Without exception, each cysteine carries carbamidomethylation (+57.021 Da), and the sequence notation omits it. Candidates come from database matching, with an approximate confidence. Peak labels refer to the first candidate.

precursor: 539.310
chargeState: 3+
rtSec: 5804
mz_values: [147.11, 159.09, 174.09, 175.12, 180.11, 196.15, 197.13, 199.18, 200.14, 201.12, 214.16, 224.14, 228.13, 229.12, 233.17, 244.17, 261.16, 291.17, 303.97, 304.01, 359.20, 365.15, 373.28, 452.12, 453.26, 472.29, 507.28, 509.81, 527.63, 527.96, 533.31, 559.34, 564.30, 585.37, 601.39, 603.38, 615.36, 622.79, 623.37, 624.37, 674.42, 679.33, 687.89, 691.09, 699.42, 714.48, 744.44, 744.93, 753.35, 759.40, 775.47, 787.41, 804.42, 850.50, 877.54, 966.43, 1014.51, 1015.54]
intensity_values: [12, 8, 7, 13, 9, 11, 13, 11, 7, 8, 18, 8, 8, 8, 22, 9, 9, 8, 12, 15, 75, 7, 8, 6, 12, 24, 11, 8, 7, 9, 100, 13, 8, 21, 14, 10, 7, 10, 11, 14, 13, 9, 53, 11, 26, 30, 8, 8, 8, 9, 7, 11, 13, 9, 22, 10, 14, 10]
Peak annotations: none made
ID: no reliable match
Measured neutral mass: 1614.908 Da

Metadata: Sample source (organism): Bos taurus. Recorded for this sample: material: testes parenchyma. Digestion: trypsin. The fragmentation method was HCD, and the measurements were made on Q Exactive.